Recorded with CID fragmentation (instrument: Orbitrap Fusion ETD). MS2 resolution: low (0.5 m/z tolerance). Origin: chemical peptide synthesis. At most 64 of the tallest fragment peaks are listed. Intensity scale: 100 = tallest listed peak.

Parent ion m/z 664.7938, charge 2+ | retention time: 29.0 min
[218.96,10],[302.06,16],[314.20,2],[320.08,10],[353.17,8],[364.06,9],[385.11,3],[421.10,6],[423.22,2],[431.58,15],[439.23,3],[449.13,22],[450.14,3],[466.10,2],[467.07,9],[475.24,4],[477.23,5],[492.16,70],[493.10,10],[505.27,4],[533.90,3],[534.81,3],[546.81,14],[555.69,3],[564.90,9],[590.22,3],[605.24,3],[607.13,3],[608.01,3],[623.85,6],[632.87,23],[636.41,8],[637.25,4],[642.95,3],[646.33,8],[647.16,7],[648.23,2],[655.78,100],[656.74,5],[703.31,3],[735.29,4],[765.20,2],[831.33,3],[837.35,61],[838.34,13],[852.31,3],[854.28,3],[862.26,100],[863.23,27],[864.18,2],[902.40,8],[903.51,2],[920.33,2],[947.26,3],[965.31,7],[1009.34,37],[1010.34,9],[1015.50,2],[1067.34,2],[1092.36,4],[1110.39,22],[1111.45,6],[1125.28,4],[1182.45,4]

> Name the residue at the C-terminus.
Lysine [K].

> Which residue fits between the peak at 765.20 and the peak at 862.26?
The match is proline (P): gap 97.06, residue mass 97.05.

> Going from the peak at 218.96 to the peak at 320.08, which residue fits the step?
Delta = 101.12; match: threonine (T) (residue mass 101.05).

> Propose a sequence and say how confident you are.
M[Oxidation]ATFPC[Carbamidomethyl]QLC[Carbamidomethyl]GK, high

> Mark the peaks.
y3 = 364.06, y4 = 477.23, y5 = 605.24, y6 = 765.20, y7 = 862.26, y7^2+ = 431.58, y8 = 1009.34, y8^2+ = 505.27, y9 = 1110.39, y9^2+ = 555.69, b2 = 218.96, b3 = 320.08, b4 = 467.07, b7 = 852.31, b8 = 965.31, b9 = 1125.28, b10 = 1182.45, y9-H2O = 1092.36, y9-H2O^2+ = 546.81, b3-H2O = 302.06, b4-H2O = 449.13, b8-H2O = 947.26, prec-H2O^2+ = 655.78, b4-H2O isotope = 450.14, y7 isotope = 863.23, y8 isotope = 1010.34, y9 isotope = 1111.45

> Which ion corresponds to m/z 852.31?
m/z 852.31 is assigned as b7, that is, the first 7 residues (MATFPCQ), charge 1+.

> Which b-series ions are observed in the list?
b2, b3, b4, b7, b8, b9 and b10.

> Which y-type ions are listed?
y3, y4, y5, y6, y7, y8 and y9.